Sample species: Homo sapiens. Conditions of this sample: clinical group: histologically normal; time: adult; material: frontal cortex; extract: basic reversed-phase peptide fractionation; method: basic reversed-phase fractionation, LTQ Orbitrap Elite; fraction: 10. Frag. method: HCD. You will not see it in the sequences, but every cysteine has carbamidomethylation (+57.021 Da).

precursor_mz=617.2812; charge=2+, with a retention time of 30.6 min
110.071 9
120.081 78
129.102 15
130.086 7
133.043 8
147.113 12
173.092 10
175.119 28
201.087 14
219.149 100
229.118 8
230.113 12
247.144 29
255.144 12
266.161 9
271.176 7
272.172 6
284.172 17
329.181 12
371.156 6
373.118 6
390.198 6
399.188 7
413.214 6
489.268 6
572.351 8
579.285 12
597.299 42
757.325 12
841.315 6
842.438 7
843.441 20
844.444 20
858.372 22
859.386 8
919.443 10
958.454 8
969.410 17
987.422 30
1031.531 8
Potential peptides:
* FVETCPSEHK [near certain]
Modifications: only the fixed ones
Chemical formula: C53H80N14O18S
Calculated mass: 1232.5496 Da
Mass error: -1.4 ppm
Intensity explained: 66%
Backbone bonds with an ion: 7 of 9
Source protein: Microtubule-associated protein 2 (MAP2, P11137)
Residues: 1269-1278
Protein's organism: Homo sapiens
Observed mass: 1232.548 Da
Residues whose order the peaks leave open: F1-V2, P6-S7
Peak labels: 110.071 -> imm H | 120.081 -> imm F | 129.102 -> y1-18 | 130.086 -> y1-17 | 133.043 -> imm C(cam) | 147.113 -> y1 | 219.149 -> a2 | 229.118 -> int. VE | 247.144 -> b2 | 266.161 -> y2-18 | 284.172 -> y2 | 413.214 -> y3 | 579.285 -> y5-18 | 597.299 -> y5 | 757.325 -> y6 | 858.372 -> y7 | 969.410 -> y8-18 | 987.422 -> y8